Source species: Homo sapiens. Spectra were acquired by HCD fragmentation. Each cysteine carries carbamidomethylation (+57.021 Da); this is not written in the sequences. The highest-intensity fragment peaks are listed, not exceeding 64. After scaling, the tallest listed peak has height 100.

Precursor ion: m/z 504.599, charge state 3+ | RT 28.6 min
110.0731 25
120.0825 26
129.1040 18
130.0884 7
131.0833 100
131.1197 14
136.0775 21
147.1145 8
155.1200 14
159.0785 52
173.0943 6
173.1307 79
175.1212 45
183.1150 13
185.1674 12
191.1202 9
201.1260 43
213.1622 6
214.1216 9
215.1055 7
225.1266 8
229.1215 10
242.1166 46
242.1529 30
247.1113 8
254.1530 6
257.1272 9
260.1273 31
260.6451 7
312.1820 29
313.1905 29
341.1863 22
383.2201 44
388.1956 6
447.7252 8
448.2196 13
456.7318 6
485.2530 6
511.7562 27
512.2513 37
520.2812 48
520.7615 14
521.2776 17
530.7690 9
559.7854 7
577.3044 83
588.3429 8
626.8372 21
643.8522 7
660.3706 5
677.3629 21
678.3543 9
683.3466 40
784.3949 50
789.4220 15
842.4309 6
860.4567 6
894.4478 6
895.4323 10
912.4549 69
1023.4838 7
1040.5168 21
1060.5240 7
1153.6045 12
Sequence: SATVLQQTYHAHR
Conf.: 99%
Not ruled out: n/a
Modified residues: none
Elemental formula: C65H102N22O20
Organism: Homo sapiens
Measured neutral mass: 1510.775 Da
Order not shown by the fragments: S1-A2
Peak identities: {"y1 +R": 175.1212, "y2 +H": 312.1820, "y3 +A": 383.2201, "y4 +H": 520.2812, "y4++": 260.6451, "y5 +Y": 683.3466, "y6 +T": 784.3949, "y7 +Q": 912.4549, "y7++": 456.7318, "y8 +Q": 1040.5168, "y8++": 520.7615, "y9 +L": 1153.6045, "y9++": 577.3044, "y10++ +V": 626.8372, "y11++ +T": 677.3629, "b2 +SA": 159.0785, "b3 +T": 260.1273, "y7-H2O": 894.4478, "y7-NH3": 895.4323, "y7-H2O++": 447.7252, "y7-NH3++": 448.2196, "y8-NH3": 1023.4838, "y8-H2O++": 511.7562, "y8-NH3++": 512.2513, "b3-H2O": 242.1166, "b4-H2O": 341.1863, "a2": 131.0833, "int. AT": 173.0943, "int. TV-CO": 173.1307, "int. TV-H2O": 183.1150, "int. VL-CO": 185.1674, "int. TV": 201.1260, "int. VL": 213.1622, "int. LQ": 242.1529, "int. QQ": 257.1272, "imm(H)": 110.0731, "imm(Y)": 136.0775}